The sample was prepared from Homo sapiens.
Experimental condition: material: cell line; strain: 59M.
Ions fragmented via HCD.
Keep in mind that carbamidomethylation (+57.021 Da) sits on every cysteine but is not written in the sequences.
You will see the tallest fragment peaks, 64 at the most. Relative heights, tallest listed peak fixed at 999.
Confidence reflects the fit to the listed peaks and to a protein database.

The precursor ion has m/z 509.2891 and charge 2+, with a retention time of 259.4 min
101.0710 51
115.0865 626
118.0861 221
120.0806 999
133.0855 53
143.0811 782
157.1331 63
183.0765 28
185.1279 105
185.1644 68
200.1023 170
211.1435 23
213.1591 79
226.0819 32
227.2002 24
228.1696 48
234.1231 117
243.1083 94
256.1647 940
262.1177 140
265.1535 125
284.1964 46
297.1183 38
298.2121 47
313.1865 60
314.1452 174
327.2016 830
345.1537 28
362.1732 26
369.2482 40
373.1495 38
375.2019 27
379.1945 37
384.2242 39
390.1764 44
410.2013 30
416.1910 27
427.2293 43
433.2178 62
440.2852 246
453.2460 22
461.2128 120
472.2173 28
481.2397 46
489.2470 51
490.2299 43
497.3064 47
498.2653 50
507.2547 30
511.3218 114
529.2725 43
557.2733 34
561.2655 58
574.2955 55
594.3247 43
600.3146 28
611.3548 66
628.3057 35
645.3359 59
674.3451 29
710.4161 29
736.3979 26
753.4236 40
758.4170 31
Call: [+43.0058]-VLAIAQNFV
ID confidence: 0.99
Calculated mass: 1016.5655 Da
Intensity explained: 84%
Protein match: Large ribosomal subunit protein uL14m (MRPL14, Q6P1L8)
Protein's organism: Homo sapiens
Measured neutral mass: 1016.564 Da
Peak identities: 101.0710 imm. Q, 115.0865 a1+, 118.0861 y1+, 120.0806 imm. F, 143.0811 b1+, 157.1331 int(LA-CO), 185.1279 int(LA), 200.1023 int(AQ), 228.1696 a2+, 234.1231 int(NF-CO), 243.1083 int(QN), 256.1647 b2+, 262.1177 int(NF), 265.1535 y2+, 298.2121 int(LAI), 313.1865 int(IAQ), 314.1452 int(AQN), 327.2016 b3+, 362.1732 y3-NH3+, 369.2482 int(LAIA), 379.1945 y3+, 384.2242 int(AIAQ), 390.1764 int(QNF), 427.2293 int(IAQN), 440.2852 b4+, 461.2128 int(AQNF), 489.2470 y4-H2O+, 490.2299 y4-NH3+, 507.2547 y4+, 511.3218 b5+, 561.2655 y5-NH3+, 674.3451 y6-NH3+, 736.3979 b7-NH3+, 753.4236 b7+